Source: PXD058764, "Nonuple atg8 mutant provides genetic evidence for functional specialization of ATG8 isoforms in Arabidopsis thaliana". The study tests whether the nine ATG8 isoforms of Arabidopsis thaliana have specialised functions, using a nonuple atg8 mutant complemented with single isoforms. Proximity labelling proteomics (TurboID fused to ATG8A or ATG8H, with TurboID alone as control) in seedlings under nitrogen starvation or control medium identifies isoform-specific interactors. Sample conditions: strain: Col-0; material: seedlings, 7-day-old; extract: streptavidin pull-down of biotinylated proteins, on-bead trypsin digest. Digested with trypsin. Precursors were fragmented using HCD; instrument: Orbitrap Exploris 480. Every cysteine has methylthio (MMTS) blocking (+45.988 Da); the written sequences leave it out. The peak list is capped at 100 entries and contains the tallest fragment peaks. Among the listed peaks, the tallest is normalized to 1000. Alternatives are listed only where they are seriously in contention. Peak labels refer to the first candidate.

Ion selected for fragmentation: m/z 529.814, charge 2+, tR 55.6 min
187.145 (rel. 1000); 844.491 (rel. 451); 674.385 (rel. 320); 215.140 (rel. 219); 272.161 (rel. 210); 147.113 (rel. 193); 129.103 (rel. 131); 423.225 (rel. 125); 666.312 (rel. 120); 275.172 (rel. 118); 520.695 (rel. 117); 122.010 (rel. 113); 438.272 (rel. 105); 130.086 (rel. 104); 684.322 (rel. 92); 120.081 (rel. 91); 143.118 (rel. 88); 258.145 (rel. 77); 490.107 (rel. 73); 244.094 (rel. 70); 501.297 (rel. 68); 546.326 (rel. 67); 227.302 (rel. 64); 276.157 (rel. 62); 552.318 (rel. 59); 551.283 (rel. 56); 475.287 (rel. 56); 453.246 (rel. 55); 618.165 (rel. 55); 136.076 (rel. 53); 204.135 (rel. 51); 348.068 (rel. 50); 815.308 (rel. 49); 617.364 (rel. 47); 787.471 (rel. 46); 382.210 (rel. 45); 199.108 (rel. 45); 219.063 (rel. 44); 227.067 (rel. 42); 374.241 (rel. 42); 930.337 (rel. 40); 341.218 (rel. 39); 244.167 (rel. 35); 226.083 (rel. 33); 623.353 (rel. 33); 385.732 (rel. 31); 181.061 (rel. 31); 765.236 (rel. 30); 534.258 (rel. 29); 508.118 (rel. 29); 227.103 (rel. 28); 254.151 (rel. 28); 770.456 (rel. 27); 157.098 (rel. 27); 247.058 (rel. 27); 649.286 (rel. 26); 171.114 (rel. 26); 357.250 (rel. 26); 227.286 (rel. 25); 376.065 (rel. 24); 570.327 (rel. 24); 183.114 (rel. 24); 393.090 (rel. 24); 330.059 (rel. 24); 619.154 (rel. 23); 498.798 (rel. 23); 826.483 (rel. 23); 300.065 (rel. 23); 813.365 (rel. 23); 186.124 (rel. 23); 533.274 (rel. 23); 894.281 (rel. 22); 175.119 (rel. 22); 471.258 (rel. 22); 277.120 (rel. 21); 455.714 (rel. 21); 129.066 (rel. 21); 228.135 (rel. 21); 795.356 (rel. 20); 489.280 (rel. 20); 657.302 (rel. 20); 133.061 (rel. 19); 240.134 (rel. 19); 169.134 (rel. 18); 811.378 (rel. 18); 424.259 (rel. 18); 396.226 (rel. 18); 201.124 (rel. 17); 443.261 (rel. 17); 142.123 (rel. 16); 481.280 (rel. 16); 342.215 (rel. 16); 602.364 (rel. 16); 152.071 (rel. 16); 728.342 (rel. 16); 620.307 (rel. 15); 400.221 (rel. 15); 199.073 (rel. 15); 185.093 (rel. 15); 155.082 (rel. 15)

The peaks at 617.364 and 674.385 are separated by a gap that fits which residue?
The gap amounts to 57.021; the matching residue is glycine (G) at residue mass 57.021.

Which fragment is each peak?
147.113: y1 +K
204.135: y2 +G
275.172: y3 +A
374.241: y4 +V
475.287: y5 +T
546.326: y6 +A
617.364: y7 +A
674.385: y8 +G
787.471: y9 +L
844.491: y10 +G
215.140: b2 +TL
272.161: b3 +G
129.103: y1-H2O
130.086: y1-NH3
186.124: y2-H2O
258.145: y3-NH3
826.483: y10-H2O
254.151: b3-H2O
424.259: b5-H2O
187.145: a2
244.167: a3
129.066: internal GA
143.118: internal LG-CO
171.114: internal LG
183.114: internal TV-H2O
201.124: internal TV
228.135: internal GLG
341.218: internal LGLG

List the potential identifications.
TLGLGAATVAGK
Probability: 99%

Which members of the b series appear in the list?
b2 and b3.

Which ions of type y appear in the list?
y1, y2, y3, y4, y5, y6, y7, y8, y9 and y10.

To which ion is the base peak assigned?
m/z: 187.145 | Ion: a2 | Description: the first 2 residues (TL), charge 1+, minus CO